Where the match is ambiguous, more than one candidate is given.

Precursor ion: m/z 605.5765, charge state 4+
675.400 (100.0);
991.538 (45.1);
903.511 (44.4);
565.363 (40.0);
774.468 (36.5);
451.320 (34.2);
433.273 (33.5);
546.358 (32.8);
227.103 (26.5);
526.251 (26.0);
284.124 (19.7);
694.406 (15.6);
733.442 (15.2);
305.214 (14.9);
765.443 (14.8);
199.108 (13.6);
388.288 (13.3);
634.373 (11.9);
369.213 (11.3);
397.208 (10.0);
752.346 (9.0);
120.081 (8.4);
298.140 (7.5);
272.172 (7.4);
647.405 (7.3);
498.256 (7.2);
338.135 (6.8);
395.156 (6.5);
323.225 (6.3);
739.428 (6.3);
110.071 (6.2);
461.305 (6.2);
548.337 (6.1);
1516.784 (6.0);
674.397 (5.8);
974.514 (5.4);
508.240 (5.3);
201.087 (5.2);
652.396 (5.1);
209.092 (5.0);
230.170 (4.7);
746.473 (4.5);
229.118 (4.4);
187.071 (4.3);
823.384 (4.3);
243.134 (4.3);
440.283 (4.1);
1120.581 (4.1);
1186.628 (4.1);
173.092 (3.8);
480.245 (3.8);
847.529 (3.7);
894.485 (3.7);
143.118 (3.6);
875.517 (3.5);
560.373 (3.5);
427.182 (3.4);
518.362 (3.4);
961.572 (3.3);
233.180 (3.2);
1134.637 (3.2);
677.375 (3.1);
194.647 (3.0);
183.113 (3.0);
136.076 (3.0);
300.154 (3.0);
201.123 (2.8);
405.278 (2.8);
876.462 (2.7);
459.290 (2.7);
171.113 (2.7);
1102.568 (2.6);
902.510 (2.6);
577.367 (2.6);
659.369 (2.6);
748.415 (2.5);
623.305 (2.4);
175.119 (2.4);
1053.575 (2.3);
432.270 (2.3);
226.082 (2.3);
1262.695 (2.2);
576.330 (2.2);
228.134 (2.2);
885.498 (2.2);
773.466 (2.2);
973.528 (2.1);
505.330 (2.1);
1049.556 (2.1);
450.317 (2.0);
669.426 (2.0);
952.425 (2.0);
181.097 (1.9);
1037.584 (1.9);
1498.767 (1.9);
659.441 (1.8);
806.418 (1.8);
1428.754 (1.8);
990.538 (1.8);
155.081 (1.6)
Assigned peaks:
y1	451.320
y2	565.363
y3	694.406
y4	765.443
y5	894.485
y6	991.538
y7	1120.581
y11	1516.784
b1	433.273
b2	546.358
b3	675.400
b4	774.468
b5	903.511
b8	1186.628
b10	1428.754
y2-NH3	548.337
y3-NH3	677.375
y4-NH3	748.415
y6-H2O	973.528
y6-NH3	974.514
y7-H2O	1102.568
y11-H2O	1498.767
b5-H2O	885.498
a1	405.278
a2	518.362
a3	647.405
a4	746.473
a5	875.517
internal GL-CO	143.118
internal GL	171.113
internal EA-CO	173.092
internal EG	187.071
internal EP-CO	199.108
internal EA	201.087
internal EV-CO	201.123
internal EP-H2O	209.092
internal EP	227.103
internal EV	229.118
internal LE	243.134
internal PEG	284.124
internal PEA	298.140
internal EGL	300.154
internal PEGL	397.208
internal EPEA	427.182
internal PEGLE	526.251
internal PEGLEP	623.305
cleaved tag	305.214
Peptide: [+304.2071]-QLEVEPEGLEPEAENK[+304.2071]
Probability correct: 99%
Also possible: -
Modified residues: a TMTpro tag on the N-terminus and a TMTpro tag on K16
Formula: C93[13C]14H173N21[15N]4O37
Bonds covered: 13 of 15
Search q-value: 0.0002
Taxon: Rattus norvegicus
Neutral mass: 2418.277 Da
Order not fixed by the main ion series: P6-G8

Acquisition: This one is from Rattus norvegicus. Experimental condition: material: hippocampus; time: aged (70 weeks old at start); tmt mix: ethanol gavage and water gavage rats; fraction: 8. Digested with trypsin. The experiment used Q Exactive HF as its mass spectrometer.